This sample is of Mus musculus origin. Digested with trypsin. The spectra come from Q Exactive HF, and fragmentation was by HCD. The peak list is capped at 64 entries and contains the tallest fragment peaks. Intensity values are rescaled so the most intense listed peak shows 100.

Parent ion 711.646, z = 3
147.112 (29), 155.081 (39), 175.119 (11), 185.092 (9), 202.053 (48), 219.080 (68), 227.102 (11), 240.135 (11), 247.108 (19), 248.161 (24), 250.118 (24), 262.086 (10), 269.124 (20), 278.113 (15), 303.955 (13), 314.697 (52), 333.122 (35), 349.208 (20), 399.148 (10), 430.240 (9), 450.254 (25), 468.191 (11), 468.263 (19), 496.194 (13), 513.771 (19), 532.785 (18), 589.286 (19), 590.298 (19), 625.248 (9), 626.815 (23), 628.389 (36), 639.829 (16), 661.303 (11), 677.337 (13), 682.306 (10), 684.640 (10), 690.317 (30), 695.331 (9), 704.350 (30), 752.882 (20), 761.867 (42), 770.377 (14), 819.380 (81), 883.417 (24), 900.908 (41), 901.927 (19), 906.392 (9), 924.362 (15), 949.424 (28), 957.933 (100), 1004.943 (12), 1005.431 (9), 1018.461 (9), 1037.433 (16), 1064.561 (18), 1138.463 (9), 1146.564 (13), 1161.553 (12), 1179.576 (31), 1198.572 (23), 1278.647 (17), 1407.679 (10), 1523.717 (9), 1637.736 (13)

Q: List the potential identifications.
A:
  AM[Oxidation]NYDDEVDETREVTTTK - secure, 99%

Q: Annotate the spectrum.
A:
- y1, 147.11
- y2, 248.16
- y3, 349.21
- y4, 450.25
- y8^2, 468.26
- y9, 1064.56
- y9^2, 532.79
- y10, 1179.58
- y10^2, 590.30
- y11, 1278.65
- y11^2, 639.83
- y12, 1407.68
- y12^2, 704.35
- y13^2, 761.87
- y14, 1637.74
- y14^2, 819.38
- y15^2, 900.91
- y16^2, 957.93
- b2, 219.08
- b3, 333.12
- b4, 496.19
- y10-H2O, 1161.55
- y16-NH3^2, 949.42
- b2-CH4SO, 155.08
- b3-CH4SO, 269.12
- a4, 468.19
- precursor-CH4SO^3, 690.32
- int. NY-CO, 250.12
- int. M[Oxidation]N, 262.09
- int. NY, 278.11

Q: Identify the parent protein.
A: Titin (Ttn, A2ASS6), residues 33010 to 33027.

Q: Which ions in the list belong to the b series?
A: b2, b3 and b4.

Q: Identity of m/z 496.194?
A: m/z 496.194 = b4; the first 4 residues (AMNY), charge 1+.

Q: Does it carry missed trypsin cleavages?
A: 1: after R12.